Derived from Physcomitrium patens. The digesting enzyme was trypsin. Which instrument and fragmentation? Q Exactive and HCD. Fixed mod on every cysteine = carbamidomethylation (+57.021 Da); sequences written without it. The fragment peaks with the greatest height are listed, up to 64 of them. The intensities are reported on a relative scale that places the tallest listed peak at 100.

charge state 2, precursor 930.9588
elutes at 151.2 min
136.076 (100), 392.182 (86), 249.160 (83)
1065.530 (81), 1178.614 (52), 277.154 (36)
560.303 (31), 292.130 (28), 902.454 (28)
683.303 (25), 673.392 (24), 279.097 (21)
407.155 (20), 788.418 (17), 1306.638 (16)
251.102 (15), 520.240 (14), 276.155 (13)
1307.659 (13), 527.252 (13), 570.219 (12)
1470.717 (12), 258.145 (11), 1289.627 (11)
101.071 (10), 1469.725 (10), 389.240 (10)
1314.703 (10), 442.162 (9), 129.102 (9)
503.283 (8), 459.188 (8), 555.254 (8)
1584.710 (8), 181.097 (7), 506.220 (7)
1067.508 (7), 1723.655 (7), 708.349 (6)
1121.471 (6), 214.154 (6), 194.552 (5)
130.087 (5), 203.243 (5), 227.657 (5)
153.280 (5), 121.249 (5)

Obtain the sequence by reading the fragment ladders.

A neutral mass of 1859.903 Da follows from the precursor at m/z 930.9588 with charge 2+.

y series, C-terminal residue first, counted from water plus a proton (19.018):
y2 276.155: +257.137 = a gap consistent with E + K, or R + T
y3 389.240: +113.085 = L/I
y4 503.283: +114.043 = N
y5 560.303: +57.020 = G
y6 673.392: +113.089 = L/I
y7 788.418: +115.026 = D
y8 902.454: +114.036 = N
y9 1065.530: +163.076 = Y
y10 1178.614: +113.084 = L/I
y12 1469.725: +291.111 = a gap consistent with Q + Y
Subtracting the last y ion from MH+: 391.19 = unidentified residues

The b series is read from the N-terminus and starts from a proton (1.007):
b2 277.154: +276.147 = a gap consistent with L/I + Y
b3 392.182: +115.028 = D
b5 683.303: +291.121 = a gap consistent with Q + Y

Sequence with mass gaps: [276.147 Da]D[291.121 Da]LYNDLGNL[257.137 Da]. Leu and Ile weigh the same, so both are written L.

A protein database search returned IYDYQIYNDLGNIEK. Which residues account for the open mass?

276.147 Da is IY, whose residues add up to 276.147.
291.121 Da is YQ, whose residues add up to 291.122.
257.137 Da is EK, whose residues add up to 257.138.
The whole peptide comes to 1859.894 Da, against 1859.903 measured.

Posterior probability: 99%
Explained peaks: {"101.07": "Q immonium", "129.10": "y1-H2O", "130.09": "y1-NH3", "136.08": "Y immonium", "249.16": "a2", "251.10": "int. YD-CO", "258.15": "y2-H2O", "276.16": "y2", "277.15": "b2", "279.10": "int. YD", "292.13": "int. YQ", "389.24": "y3", "392.18": "b3", "407.16": "int. DYQ", "442.16": "int. YDY", "503.28": "y4", "520.24": "int. DYQI", "560.30": "y5", "570.22": "int. YDYQ", "673.39": "y6", "683.30": "b5", "788.42": "y7", "902.45": "y8", "1065.53": "y9", "1178.61": "y10", "1289.63": "y11-NH3", "1469.73": "y12", "1470.72": "y12 isotope"}